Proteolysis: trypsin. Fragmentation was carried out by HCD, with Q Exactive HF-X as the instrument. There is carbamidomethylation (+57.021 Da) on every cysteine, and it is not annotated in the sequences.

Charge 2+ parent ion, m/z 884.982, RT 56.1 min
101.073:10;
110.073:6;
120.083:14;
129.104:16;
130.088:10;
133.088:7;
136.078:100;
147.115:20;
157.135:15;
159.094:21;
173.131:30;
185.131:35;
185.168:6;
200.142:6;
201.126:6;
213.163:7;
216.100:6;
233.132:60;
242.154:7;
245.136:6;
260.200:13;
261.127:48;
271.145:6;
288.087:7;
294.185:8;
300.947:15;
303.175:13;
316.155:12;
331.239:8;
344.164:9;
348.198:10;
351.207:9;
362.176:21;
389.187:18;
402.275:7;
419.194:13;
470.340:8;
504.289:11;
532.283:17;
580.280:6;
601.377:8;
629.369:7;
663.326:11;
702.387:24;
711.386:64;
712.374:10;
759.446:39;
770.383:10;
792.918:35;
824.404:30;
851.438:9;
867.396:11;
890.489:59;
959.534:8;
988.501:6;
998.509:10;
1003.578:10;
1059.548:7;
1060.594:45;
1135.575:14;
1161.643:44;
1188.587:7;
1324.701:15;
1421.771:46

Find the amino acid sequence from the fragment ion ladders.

A neutral mass of 1767.949 Da follows from the precursor at m/z 884.982 with charge 2+.

y series | from C-terminus | start H2O + H+ (19.018):
y1 147.115: +128.097 = K
y2 260.200: +113.085 = L/I
y3 331.239: +71.039 = A
y4 402.275: +71.036 = A
y6 601.377: +199.102 = possibly A + Q
y8 759.446: +158.069 = possibly A + S, or G + T
y9 890.489: +131.043 = M
y10 1003.578: +113.089 = L/I
y11 1060.594: +57.016 = G
y12 1161.643: +101.049 = T
y13 1324.701: +163.058 = Y
y14 1421.771: +97.070 = P
Subtract the last y ion from the whole peptide (MH+): 347.19 = a gap of unknown composition

b series | from N-terminus | start H+ (1.007):
b2 185.131: +184.124 = possibly A + L/I
b3 348.198: +163.067 = Y

Result: (184.124 Da)YPYTGLM(158.069 Da)(199.102 Da)AALK, incomplete where a mass is shown. L stands for leucine or isoleucine, which have the same mass.

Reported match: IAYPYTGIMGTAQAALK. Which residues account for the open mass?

- IA: calculated 184.121, observed 184.124
- GT: calculated 158.069, observed 158.069
- AQ: calculated 199.096, observed 199.102
Calculated mass 1767.923 Da; observed 1767.949 Da.

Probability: 99%
Fragment annotation: 101.07 is imm Q, 129.10 is y1-H2O, 130.09 is y1-NH3, 136.08 is imm Y, 147.12 is y1, 157.14 is a2, 185.13 is b2, 233.13 is int YP-CO, 245.14 is int IM, 260.20 is y2, 261.13 is int YP, 271.15 is int AQA, 331.24 is y3, 344.16 is int PYT-H2O, 348.20 is b3, 362.18 is int PYT, 402.28 is y4, 532.28 is int PYTGI, 601.38 is y6, 663.33 is int PYTGIM, 702.39 is y14-H2O++, 711.39 is y14++, 759.45 is y8, 792.92 is y15++, 890.49 is y9, 1003.58 is y10, 1060.59 is y11, 1161.64 is y12, 1324.70 is y13, 1421.77 is y14